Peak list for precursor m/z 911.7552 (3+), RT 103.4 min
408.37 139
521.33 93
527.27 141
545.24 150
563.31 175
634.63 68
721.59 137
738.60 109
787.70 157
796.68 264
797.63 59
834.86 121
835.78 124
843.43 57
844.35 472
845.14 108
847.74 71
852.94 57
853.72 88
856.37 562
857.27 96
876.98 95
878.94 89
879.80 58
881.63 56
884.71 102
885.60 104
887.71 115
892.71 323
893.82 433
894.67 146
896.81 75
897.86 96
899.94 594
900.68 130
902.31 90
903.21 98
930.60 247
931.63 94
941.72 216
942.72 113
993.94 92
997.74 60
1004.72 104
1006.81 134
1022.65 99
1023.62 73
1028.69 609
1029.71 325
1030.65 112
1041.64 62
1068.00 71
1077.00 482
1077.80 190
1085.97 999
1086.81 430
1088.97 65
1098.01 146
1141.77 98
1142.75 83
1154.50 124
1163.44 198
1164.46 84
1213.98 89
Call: TSESGTPSSSTPQEN[Deamidated]TISGYSLLTC[Carbamidomethyl]K
Estimated confidence: 65%
Also possible: TSESGTPSSSTPQ[Deamidated]ENTISGYSLLTC[Carbamidomethyl]K - 20%
The doubt is over which residue is modified.
Protein match: Plasma kallikrein (KLKB1, P03952) | Protein positions: 260-285 | Taxon: Homo sapiens
Peaks accounted for (first sequence): 408.37 [y3]; 521.33 [y4]; 563.31 [b6]; 634.63 [y5]; 721.59 [y6]; 847.74 [y15-H2O^2]; 853.72 [b17^2]; 856.37 [y15^2]; 884.71 [y7]; 941.72 [y8]; 942.72 [y8 13C]; 1022.65 [b11]; 1023.62 [b11 13C]; 1028.69 [y9]; 1029.71 [y9 13C]; 1041.64 [b21-H2O^2]; 1085.97 [y20^2]; 1141.77 [y10]; 1142.75 [y10 13C]

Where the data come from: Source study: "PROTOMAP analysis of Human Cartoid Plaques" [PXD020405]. The sample under study is from Homo sapiens. Sample details: material: carotid atherosclerotic plaque tissue; clinical group: carotid atherosclerosis; method: SDS-PAGE in-gel tryptic digest, label-free LC-MS/MS; fraction: gel band 6. Cleaved with trypsin. Tandem mass spectra were obtained by CID. Fragment masses are of low resolution, good to about 0.5 m/z.